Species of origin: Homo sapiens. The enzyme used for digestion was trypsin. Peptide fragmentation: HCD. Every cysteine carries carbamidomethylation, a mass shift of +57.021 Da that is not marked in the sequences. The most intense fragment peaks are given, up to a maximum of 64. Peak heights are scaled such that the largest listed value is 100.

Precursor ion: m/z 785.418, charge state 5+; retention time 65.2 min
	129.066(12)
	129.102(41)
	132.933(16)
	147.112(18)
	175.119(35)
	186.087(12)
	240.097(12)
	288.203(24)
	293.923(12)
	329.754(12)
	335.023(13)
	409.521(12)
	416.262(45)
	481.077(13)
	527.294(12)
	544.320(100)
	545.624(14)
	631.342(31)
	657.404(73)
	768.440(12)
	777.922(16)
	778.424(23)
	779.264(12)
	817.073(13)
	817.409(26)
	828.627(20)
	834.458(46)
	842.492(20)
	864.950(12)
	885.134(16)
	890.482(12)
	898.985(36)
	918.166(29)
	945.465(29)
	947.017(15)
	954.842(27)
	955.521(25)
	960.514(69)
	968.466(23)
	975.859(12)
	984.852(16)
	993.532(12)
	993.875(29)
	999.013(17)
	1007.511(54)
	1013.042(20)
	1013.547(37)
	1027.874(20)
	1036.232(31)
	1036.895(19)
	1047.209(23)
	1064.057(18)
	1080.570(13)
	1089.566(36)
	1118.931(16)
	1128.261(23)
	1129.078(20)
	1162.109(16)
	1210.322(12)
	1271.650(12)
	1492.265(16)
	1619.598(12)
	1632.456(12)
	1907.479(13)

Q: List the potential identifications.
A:
1) KQSSSLGEQVQTLRGEVADLELQRVEAEGQLQQLR: almost certain

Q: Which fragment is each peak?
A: y1+ 175.119 | int GQ 186.087 | y2+ 288.203 | y3+ 416.262 | y4-NH3+ 527.294 | y4+ 544.320 | b6+ 631.342 | y5+ 657.404 | y6-NH3+ 768.440 | y13++ 777.922 | y13++ isotope 778.424 | b8+ 817.409 | y14++ 834.458 | y7+ 842.492 | b16++ 864.950 | b24+++ 885.134 | y15-NH3++ 890.482 | y15++ 898.985 | b25+++ 918.166 | b9+ 945.465 | y16-NH3++ 947.017 | y16++ 955.521 | y25+++ 960.514 | b27+++ 984.852 | y26+++ 993.532 | y26+++ isotope 993.875 | b19-NH3++ 999.013 | b19++ 1007.511 | y17++ 1013.042 | y17++ isotope 1013.547 | b28+++ 1027.874 | y27+++ 1036.232 | b20++ 1064.057 | b30+++ 1089.566

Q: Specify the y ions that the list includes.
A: y1, y2, y3, y4, y5, y7, y13, y14, y15, y16, y17, y25, y26 and y27.

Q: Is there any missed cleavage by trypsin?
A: 3 missed, following K1, R14 and R24.

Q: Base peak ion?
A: You are looking at y4+ at m/z 544.320, which corresponds to the last 4 residues (QQLR), charge 1+.

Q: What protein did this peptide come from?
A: Rootletin (CROCC, Q5TZA2), residues 1782 to 1816.